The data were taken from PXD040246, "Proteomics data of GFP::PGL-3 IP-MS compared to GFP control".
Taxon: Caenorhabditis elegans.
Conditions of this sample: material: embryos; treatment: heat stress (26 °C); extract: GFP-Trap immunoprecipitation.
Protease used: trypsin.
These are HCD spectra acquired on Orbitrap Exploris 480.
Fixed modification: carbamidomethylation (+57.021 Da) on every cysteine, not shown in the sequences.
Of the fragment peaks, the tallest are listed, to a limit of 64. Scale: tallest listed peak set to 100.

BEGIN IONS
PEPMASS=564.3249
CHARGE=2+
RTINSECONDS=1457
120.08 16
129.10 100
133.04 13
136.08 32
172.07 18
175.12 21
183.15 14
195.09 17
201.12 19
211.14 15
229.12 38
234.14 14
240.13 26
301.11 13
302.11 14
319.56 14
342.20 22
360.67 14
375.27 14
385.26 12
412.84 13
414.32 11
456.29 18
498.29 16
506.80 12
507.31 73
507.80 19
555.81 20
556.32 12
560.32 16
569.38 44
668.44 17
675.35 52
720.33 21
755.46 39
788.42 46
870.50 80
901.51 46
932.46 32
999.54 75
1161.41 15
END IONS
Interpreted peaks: 175.12 = y1; 385.26 = y3; 456.29 = y4; 569.38 = y5; 668.44 = y6; 755.46 = y7; 870.50 = y8; 999.54 = y9; 240.13 = b2-H2O; 555.81 = precursor-NH3++
Peptide call: KEDSVIAPIR
Confidence in the match: very high
Modifications: none; Molecular formula: C49H86N14O16; Theoretical neutral mass: 1126.6346 Da; Error: +0.6 ppm; From protein: Cytochrome c oxidase subunit 4 (cox-4, Q9U329); Location: 61-70; Measured neutral mass: 1126.635 Da